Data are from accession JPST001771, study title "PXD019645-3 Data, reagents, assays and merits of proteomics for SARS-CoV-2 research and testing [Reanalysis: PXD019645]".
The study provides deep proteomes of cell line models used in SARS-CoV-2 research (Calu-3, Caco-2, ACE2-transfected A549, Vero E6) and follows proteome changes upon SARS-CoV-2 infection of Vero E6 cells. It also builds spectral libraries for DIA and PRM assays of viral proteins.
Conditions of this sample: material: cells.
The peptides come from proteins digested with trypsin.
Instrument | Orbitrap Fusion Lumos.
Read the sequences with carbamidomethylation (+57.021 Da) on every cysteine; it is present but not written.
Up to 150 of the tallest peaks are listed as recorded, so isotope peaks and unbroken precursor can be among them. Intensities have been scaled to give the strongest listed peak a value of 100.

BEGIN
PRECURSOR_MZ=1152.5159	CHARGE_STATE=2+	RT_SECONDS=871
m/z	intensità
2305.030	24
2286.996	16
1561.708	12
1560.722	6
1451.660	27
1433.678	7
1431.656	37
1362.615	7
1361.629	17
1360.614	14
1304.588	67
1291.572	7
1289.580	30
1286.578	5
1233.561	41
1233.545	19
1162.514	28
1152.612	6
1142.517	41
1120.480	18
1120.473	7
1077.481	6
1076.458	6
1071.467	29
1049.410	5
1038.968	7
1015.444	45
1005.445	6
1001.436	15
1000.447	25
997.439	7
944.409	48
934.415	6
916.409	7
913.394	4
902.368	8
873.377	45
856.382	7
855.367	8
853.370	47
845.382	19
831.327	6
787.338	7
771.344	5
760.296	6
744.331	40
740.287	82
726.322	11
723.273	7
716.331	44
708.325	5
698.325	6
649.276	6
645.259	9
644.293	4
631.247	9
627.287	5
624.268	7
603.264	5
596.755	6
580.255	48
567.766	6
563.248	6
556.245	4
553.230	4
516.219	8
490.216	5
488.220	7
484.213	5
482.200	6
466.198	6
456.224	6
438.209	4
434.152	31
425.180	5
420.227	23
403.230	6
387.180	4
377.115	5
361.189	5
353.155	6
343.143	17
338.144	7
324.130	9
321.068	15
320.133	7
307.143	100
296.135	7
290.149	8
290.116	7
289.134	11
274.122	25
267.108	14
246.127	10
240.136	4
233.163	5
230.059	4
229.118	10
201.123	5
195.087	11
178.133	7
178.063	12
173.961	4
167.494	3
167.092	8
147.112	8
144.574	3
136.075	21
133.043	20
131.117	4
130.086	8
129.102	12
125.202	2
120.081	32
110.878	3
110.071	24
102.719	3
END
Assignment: IDYGTGHEAAFAAFLCCLCK (99%)
PTMs: only the fixed ones
Chemical formula: C101H150N26O30S3
Calculated mass: 2303.0173 Da
Explained intensity: 73%
Bonds covered: 14 of 19
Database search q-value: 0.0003
Interpreted peaks:
- y2, 307.143
- y5, 740.287
- b13, 1304.588
- y4, 580.255
- b9, 944.409
- y6, 853.370
- b8, 873.377
- b10, 1015.444
- y12^2, 716.331
- b12, 1233.561
- y9, 1142.517
- b7, 744.331
- y12, 1431.656
- F immonium, 120.081
- internal-LCC, 434.152
- y10, 1289.580
- y8, 1071.467
- b11, 1162.514
- b14, 1451.660
- internal-LC, 274.122
- y7, 1000.447
- H immonium, 110.071
- y3, 420.227
- Y immonium, 136.075
- C(cam) immonium, 133.043
- a8, 845.382
- internal-CC, 321.068
- y11, 1360.614
- internal-HE, 267.108
- y1-H2O, 129.102
- internal-GH, 195.087
- y2-H2O, 289.134
- b14^2, 726.322
- internal-LC-CO, 246.127
- b2, 229.118
- internal-GHE, 324.130
- internal-GH-CO, 167.092
- b8-H2O, 855.367
- y1, 147.112
- internal-AAF, 290.149
- y1-NH3, 130.086
- internal-TGH, 296.135
- y2-NH3, 290.116
- a9, 916.409
- internal-HEA, 338.144
- b10-H2O, 997.439
- internal-HEA-H2O, 320.133
- internal-GTGH, 353.155
- internal-AAFL, 403.230
- internal-TGHE, 425.180
- b13-H2O, 1286.578
- a2, 201.123
- internal-AAFA, 361.189